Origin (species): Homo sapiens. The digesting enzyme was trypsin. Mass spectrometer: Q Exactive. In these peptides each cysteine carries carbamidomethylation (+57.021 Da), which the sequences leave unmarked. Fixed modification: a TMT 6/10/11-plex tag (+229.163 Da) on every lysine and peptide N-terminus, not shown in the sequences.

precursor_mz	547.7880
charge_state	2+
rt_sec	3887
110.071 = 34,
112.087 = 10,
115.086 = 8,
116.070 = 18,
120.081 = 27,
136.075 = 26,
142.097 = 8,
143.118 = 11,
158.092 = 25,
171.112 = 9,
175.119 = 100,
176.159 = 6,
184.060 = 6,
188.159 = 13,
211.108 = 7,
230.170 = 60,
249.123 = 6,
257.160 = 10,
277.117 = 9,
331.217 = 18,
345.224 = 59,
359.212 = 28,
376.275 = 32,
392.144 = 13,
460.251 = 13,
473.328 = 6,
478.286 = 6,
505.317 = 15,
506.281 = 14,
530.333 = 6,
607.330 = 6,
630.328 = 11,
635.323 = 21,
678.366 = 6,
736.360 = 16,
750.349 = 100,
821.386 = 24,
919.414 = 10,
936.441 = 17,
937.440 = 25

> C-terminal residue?
R, that is, arginine.

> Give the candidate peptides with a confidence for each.
1) EFEDAVR, confident

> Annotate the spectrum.
750.349 b4; 175.119 y1; 230.170 intact tag; 345.224 y3; 359.212 b1; 120.081 imm(F); 158.092 y1-NH3; 821.386 b5; 635.323 b3; 331.217 a1; 736.360 y6; 506.281 b2; 392.144 int FED; 460.251 y4; 143.118 int AV-CO; 112.087 imm(R-NH3); 257.160 y2-NH3; 171.112 int AV; 277.117 int FE; 607.330 a3; 478.286 a2; 249.123 int FE-CO

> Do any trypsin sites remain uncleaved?
It has none.

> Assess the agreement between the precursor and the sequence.
The theoretical m/z is 547.7876, which gives an error of +0.7 ppm.

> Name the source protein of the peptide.
ER degradation-enhancing alpha-mannosidase-like protein 3 (EDEM3, Q9BZQ6), residues 122 to 128.